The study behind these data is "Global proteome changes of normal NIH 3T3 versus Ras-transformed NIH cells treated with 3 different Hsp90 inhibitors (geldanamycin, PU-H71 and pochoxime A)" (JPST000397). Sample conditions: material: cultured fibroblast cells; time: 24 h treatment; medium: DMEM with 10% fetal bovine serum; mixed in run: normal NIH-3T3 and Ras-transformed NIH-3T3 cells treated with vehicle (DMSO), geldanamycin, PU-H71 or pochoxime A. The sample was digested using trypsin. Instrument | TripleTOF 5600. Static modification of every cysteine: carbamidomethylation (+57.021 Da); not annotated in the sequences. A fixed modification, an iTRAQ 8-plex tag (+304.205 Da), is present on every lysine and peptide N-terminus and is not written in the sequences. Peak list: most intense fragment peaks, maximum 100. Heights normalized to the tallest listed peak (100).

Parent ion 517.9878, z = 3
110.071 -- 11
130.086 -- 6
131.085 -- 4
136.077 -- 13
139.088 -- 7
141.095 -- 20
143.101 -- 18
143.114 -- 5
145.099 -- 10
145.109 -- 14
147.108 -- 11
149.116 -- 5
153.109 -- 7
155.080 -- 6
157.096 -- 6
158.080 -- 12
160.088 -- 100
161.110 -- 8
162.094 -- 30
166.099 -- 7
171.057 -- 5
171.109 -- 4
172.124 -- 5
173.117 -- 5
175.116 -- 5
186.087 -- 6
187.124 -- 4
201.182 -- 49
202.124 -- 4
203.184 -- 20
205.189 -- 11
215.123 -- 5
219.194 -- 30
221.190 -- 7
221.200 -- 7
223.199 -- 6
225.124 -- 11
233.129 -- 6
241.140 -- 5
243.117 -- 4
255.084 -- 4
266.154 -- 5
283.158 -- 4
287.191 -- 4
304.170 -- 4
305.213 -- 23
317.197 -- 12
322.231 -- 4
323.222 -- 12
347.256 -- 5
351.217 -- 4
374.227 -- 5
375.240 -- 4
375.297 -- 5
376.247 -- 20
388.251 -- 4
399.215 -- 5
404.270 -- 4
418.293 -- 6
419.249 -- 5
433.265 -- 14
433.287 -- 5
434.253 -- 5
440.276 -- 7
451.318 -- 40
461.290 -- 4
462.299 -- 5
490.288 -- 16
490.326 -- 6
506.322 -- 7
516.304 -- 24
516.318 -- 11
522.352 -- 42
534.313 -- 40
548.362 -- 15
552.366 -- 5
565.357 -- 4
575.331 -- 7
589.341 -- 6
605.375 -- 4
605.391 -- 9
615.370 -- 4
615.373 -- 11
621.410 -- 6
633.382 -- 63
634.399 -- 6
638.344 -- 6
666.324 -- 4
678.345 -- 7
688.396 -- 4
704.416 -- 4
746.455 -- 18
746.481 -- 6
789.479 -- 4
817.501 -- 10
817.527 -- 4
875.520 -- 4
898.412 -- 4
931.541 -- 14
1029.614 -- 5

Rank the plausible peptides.
AGTVIANVAK
ID confidence: 99%

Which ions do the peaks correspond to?
b1 (376.25); b2 (433.27); y1 (451.32); a3 (506.32); b3-H2O (516.30); y2 (522.35); b3 (534.31); a4 (605.39); b4-H2O (615.37); y3 (621.41); b4 (633.38); b5 (746.46); y5-NH3 (789.48); b6 (817.50); b7 (931.54)

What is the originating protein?
Protocadherin-19 (Pcdh19, Q80TF3), residues 35 to 44.

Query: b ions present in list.
b1, b2, b3, b4, b5, b6 and b7.

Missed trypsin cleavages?
The peptide contains none.

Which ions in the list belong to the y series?
y1, y2 and y3.